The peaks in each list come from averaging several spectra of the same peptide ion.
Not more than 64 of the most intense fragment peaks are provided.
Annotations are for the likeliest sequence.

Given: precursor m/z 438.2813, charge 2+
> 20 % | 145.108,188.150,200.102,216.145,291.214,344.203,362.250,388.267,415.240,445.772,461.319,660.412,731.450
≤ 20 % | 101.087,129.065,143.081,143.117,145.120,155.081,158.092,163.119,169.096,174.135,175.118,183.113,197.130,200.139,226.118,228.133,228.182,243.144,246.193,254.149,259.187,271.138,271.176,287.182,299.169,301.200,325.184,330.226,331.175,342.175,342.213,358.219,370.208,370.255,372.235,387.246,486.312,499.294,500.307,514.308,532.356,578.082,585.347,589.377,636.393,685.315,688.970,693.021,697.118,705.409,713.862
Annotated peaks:
m/z 129.065: AG internal
m/z 145.108: tag ion
m/z 188.150: a1+
m/z 200.102: AGA internal
m/z 216.145: b1+
m/z 228.133: GAV internal
m/z 259.187: a2+
m/z 287.182: b2+
m/z 291.214: y1+
m/z 299.169: AGAV internal
m/z 344.203: b3+
m/z 362.250: y2+
m/z 387.246: a4+
m/z 415.240: b4+
m/z 461.319: y3+
m/z 486.312: a5+
m/z 514.308: b5+
m/z 532.356: y4+
m/z 585.347: b6+
m/z 589.377: y5+
m/z 660.412: y6+
Top candidate: (+144.10)-AAGAVAK(+144.10)
Match probability: 0.99
Modifications: an iTRAQ 4-plex tag on the N-terminus and an iTRAQ 4-plex tag on K7
Backbone bonds with an ion: 6 of 6
Protein: Large ribosomal subunit protein uL2cz/uL2cy (rpl2-A, P56791)
Position in protein: 155-161
Species: Arabidopsis thaliana
Residues whose order the peaks leave open: none

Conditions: The sample originates from Arabidopsis thaliana. Spectra were acquired by HCD fragmentation.